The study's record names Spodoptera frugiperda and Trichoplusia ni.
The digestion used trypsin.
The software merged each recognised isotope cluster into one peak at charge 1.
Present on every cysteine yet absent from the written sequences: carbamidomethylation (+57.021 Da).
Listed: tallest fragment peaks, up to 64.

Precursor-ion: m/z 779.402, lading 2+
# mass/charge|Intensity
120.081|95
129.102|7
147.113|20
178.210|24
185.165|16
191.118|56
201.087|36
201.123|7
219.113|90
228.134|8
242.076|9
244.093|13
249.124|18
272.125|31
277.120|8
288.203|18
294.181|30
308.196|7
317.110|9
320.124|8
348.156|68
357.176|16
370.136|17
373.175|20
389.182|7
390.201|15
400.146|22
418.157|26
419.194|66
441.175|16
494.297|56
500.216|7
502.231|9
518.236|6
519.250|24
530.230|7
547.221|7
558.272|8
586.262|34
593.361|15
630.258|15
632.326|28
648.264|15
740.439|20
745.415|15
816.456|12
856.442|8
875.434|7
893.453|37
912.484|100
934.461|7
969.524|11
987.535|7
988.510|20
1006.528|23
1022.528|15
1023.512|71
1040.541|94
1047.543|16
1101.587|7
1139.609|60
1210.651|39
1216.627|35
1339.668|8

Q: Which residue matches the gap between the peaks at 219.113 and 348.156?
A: A gap of 129.043 fits glutamate (E), residue mass 129.043.

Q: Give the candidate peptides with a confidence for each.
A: FAEAVQGDFVSLFK
Reliability: very strong
Runners-up: none in contention

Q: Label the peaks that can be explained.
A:
147.113: y1
294.181: y2
494.297: y4
593.361: y5
740.439: y6
912.484: y8
1040.541: y9
1139.609: y10
1210.651: y11
219.113: b2
348.156: b3
419.194: b4
129.102: y1-H2O
1022.528: y9-H2O
1023.512: y9-NH3
191.118: a2
201.087: int(AE)
201.123: int(SL)
228.134: int(VQ)
272.125: int(AEA)
320.124: int(GDF)
120.081: F immonium

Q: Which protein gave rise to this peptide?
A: Protein KIAA0100 isoform X1 (LOC118281687, A0A9R0F338, Spodoptera frugiperda), residues 854 to 867; number of other genes with the same peptide: 2.

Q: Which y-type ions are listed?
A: y1, y2, y4, y5, y6, y8, y9, y10 and y11.

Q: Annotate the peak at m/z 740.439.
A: The peak at m/z 740.439 is y6: the last 6 residues (FVSLFK), charge 1+.